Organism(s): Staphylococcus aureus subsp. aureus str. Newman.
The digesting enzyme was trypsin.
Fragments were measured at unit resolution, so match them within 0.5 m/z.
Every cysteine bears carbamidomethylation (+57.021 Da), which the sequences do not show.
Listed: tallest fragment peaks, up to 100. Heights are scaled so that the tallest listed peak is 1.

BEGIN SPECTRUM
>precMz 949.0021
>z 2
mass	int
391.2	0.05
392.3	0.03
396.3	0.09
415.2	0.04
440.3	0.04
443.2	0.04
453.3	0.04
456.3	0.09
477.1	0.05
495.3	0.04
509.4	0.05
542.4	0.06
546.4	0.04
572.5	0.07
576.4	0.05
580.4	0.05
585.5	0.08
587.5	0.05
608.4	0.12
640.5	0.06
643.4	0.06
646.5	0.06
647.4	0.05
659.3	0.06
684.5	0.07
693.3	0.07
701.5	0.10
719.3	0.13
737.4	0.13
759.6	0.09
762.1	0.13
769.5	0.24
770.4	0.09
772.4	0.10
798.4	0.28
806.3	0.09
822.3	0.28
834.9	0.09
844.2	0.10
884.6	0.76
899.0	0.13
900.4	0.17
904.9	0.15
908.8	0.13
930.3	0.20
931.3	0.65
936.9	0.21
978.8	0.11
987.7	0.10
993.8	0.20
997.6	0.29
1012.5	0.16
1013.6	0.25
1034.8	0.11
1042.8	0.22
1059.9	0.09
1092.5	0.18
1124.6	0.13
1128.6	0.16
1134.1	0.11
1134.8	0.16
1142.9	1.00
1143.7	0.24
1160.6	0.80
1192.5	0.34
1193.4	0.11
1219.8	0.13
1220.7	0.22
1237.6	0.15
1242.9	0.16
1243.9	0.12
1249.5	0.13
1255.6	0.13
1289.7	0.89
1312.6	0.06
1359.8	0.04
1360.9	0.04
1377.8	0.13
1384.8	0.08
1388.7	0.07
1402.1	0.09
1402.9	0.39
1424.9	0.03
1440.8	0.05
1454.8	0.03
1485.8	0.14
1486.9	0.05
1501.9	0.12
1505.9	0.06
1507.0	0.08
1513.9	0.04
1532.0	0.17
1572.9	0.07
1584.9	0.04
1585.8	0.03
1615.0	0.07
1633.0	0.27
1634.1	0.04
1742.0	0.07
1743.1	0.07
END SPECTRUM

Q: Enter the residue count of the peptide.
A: Peptide length = 17 residues.

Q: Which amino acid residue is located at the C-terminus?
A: K, that is, lysine.

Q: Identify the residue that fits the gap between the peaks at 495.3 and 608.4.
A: It works out to 113.1, which fits leucine or isoleucine (L/I) (residue mass 113.1).

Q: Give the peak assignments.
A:
mz,ion
396.3,y4+
509.4,y5+ +I
640.5,y6+ +M
769.5,y7+ +E
884.6,y8+ +D
997.6,y9+ +L
1160.6,y10+ +Y
1289.7,y11+ +E
1402.9,y12+ +I
1532.0,y13+ +E
1633.0,y14+ +T
495.3,b5+
608.4,b6+ +I
737.4,b7+ +E
900.4,b8+ +Y
1013.6,b9+ +L
1128.6,b10+ +D
1388.7,b12+ +EM
1501.9,b13+ +I
1572.9,b14+ +A
1384.8,y12-H2O+
1513.9,y13-H2O+
1615.0,y14-H2O+
719.3,b7-H2O+
580.4,a6+
770.4,y7+ 13C
1634.1,y14+ 13C

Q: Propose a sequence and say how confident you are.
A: AGK(+8.01)TEIEYLDEMIAGIK(+8.01), probability 0.99

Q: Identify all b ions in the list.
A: b5, b6, b7, b8, b9, b10, b12, b13 and b14.

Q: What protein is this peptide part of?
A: Methionine--tRNA ligase (metG, P67578), residues 64 to 80.

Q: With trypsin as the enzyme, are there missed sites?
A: None.